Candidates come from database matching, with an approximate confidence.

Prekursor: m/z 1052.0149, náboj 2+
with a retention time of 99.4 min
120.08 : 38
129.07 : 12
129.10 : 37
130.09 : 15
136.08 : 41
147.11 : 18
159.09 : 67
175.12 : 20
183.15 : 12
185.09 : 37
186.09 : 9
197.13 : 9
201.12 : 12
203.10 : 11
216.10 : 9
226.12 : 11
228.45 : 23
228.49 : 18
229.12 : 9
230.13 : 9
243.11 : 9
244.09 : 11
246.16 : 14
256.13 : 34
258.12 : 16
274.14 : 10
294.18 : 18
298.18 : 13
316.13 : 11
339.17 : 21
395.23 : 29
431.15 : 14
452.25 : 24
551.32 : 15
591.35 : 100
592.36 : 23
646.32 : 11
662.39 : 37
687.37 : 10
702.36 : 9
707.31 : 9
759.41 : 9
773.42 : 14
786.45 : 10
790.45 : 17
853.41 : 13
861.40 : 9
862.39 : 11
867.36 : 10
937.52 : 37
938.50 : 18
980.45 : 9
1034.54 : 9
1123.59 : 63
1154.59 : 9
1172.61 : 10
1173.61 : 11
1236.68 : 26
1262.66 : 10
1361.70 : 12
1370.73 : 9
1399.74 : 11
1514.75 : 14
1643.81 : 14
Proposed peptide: TTAWEDYIWFQAPVTFK (prob. 99%)
Mods: none
Formula: C103H139N21O27
Bond coverage: 14 of 16
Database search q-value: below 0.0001
Protein match: MAD2L1-binding protein (MAD2L1BP, Q15013)
Organism: Homo sapiens
Order not fixed by the main ion series: P13-V14
Annotation:
120.08 : 38 imm F
129.07 : 12 ?
129.10 : 37 y_1-H2O
130.09 : 15 y_1-NH3
136.08 : 41 imm Y
147.11 : 18 y_1
159.09 : 67 imm W
175.12 : 20 ?
183.15 : 12 ?
185.09 : 37 b_2-H2O
186.09 : 9 ?
197.13 : 9 PV internal
201.12 : 12 VT internal
203.10 : 11 b_2
216.10 : 9 ?
226.12 : 11 ?
228.45 : 23 ?
228.49 : 18 ?
229.12 : 9 ?
230.13 : 9 AW-CO internal
243.11 : 9 ?
244.09 : 11 ?
246.16 : 14 ?
256.13 : 34 b_3-H2O
258.12 : 16 AW internal
274.14 : 10 b_3
294.18 : 18 y_2
298.18 : 13 PVT internal
316.13 : 11 WE internal
339.17 : 21 ?
395.23 : 29 y_3
431.15 : 14 WED internal
452.25 : 24 ?
551.32 : 15 ?
591.35 : 100 y_5
592.36 : 23 ?
646.32 : 11 ?
662.39 : 37 y_6
687.37 : 10 ?
702.36 : 9 ?
707.31 : 9 ?
759.41 : 9 ?
773.42 : 14 y_7-NH3
786.45 : 10 ?
790.45 : 17 y_7
853.41 : 13 ?
861.40 : 9 ?
862.39 : 11 ?
867.36 : 10 b_7
937.52 : 37 y_8
938.50 : 18 ?
980.45 : 9 b_8
1034.54 : 9 ?
1123.59 : 63 y_9
1154.59 : 9 ?
1172.61 : 10 ?
1173.61 : 11 ?
1236.68 : 26 y_10
1262.66 : 10 ?
1361.70 : 12 ?
1370.73 : 9 ?
1399.74 : 11 y_11
1514.75 : 14 y_12
1643.81 : 14 y_13

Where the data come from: The biological material was derived from Homo sapiens. Pull-down of endogenously NeonGreen-tagged DNA polymerase theta (Polθ) from nuclear extracts of HEK-293T knock-in cells to identify its binding partners, compared with the same beads incubated in extracts of untagged parental HEK cells. The study addresses how Polθ repairs DNA double-strand breaks in mitosis and interacts with homologous recombination proteins; three independent experiments were analysed. The sample: strain: HEK-293T; material: nuclear extract; extract: mNeonGreen-Trap immunoprecipitation. Proteins were proteolysed with trypsin. MS2 spectra: HCD, acquired on Orbitrap Exploris 480.